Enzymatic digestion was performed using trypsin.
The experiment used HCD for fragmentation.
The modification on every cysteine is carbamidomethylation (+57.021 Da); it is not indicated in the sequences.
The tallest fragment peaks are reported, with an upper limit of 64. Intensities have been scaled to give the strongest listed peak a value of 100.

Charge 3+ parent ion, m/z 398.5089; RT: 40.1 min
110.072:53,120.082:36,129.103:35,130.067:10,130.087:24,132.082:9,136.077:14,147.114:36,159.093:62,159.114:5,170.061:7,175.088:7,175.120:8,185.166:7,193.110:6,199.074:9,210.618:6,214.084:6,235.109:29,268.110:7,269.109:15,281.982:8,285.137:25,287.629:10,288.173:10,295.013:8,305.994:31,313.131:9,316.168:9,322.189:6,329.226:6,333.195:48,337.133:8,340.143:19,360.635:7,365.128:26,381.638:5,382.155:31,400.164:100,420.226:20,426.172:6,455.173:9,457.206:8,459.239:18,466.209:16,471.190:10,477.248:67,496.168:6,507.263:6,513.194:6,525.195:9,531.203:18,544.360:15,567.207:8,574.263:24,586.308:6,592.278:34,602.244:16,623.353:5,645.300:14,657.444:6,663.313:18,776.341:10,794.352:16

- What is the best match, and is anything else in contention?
  1. DFHMADGSWK (99%)

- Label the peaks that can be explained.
  147.11 [y1]; 333.20 [y2]; 420.23 [y3]; 210.62 [y3++]; 477.25 [y4]; 592.28 [y5]; 663.31 [y6]; 794.35 [y7]; 466.21 [y8++]; 400.16 [b3]; 531.20 [b4]; 602.24 [b5]; 129.10 [y1-H2O]; 130.09 [y1-NH3]; 316.17 [y2-NH3]; 459.24 [y4-H2O]; 574.26 [y5-H2O]; 645.30 [y6-H2O]; 776.34 [y7-H2O]; 457.21 [y8-H2O++]; 382.16 [b3-H2O]; 513.19 [b4-H2O]; 235.11 [a2]; 269.11 [int HM]; 285.14 [int FH]; 340.14 [int HMA]; 455.17 [int HMAD]; 110.07 [immonium H]; 120.08 [immonium F]; 159.09 [immonium W]

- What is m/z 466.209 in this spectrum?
  The ion y8++ gives the peak at m/z 466.209; it corresponds to the last 8 residues (HMADGSWK), charge 2+.